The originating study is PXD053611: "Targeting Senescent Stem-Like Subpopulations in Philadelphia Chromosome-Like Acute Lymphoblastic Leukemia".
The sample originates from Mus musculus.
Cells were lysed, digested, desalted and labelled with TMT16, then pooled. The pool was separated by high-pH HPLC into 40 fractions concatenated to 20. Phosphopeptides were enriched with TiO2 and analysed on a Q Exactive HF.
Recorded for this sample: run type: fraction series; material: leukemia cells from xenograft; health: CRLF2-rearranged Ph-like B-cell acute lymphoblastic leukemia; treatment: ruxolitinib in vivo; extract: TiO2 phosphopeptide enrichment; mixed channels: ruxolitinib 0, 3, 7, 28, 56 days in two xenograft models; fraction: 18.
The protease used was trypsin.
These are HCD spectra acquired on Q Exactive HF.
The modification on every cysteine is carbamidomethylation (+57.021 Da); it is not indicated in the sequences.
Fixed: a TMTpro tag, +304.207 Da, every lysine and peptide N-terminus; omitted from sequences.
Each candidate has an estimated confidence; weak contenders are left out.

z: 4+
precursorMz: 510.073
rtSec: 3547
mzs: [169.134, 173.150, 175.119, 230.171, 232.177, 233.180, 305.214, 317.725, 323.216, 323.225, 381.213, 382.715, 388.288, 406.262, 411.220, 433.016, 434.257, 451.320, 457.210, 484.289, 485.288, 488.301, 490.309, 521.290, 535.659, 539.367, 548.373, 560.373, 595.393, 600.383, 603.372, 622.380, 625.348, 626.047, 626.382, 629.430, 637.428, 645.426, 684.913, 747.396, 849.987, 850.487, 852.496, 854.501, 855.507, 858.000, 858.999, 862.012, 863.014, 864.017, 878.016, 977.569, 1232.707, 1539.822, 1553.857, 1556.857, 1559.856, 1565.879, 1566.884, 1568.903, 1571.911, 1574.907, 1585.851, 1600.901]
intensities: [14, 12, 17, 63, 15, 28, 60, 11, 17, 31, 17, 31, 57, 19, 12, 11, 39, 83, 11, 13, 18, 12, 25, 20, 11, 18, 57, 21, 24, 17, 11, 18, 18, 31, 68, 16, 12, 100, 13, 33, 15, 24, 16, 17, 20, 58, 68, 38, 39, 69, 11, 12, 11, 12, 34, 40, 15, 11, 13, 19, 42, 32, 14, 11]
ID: ESSRPVKPPK
Reliability: secure, 99%
Molecular formula: C73[13C]21H160N18[15N]6O24
Monoisotopic mass: 2036.2564 Da
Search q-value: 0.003
Source protein: Bromodomain-containing protein 4 (Brd4, Q9ESU6)
Position in protein: 324-333
Taxon: Mus musculus
Observed mass: 2036.263 Da
Labelled peaks: [(305.214, "intact tag"), (323.216, "y3++"), (382.715, "b4++"), (406.262, "a1"), (434.257, "b1"), (451.320, "y1"), (521.290, "b2"), (539.367, "y4++"), (548.373, "y2"), (629.430, "int(PVK)"), (637.428, "y6++"), (645.426, "y3"), (747.396, "b4-NH3")]